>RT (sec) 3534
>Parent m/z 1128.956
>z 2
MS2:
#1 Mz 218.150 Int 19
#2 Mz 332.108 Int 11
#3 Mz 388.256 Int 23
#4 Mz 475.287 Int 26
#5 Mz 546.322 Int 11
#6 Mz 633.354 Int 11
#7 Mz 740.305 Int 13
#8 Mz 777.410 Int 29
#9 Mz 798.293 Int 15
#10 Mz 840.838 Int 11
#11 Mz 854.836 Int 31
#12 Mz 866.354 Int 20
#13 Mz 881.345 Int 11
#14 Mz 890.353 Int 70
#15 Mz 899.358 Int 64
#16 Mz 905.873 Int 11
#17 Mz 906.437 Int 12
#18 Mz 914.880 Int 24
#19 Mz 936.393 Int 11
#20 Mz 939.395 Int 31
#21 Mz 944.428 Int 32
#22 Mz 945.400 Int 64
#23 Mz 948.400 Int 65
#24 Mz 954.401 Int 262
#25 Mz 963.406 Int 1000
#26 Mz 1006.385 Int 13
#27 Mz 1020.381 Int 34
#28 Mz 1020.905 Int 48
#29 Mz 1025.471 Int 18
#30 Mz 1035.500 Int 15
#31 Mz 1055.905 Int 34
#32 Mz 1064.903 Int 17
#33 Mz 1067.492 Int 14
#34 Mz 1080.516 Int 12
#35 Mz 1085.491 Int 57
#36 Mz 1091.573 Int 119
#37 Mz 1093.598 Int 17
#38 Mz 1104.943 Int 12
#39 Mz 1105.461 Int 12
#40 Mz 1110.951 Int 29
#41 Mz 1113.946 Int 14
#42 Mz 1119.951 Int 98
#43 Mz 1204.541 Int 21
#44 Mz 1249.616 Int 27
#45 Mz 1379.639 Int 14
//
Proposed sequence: SEDPPGQEAGSEEEGSSASGLAK and a calcium ion in place of two protons (+37.947 Da), position not fixed by the fragments, 0.90
Annotation:
218.150,y2+
332.108,b3+
388.256,y4+
475.287,y5+
546.322,y6+
633.354,y7+
777.410,y9+
866.354,y18++
905.873,y19-H2O++
914.880,y19++
954.401,y20-H2O++
963.406,y20++
1035.500,y11+
1119.951,p-H2O++

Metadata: Organisms in this study: Homo sapiens and Mus musculus. The proteins underwent trypsin digestion. Mass spectrometer: Q Exactive.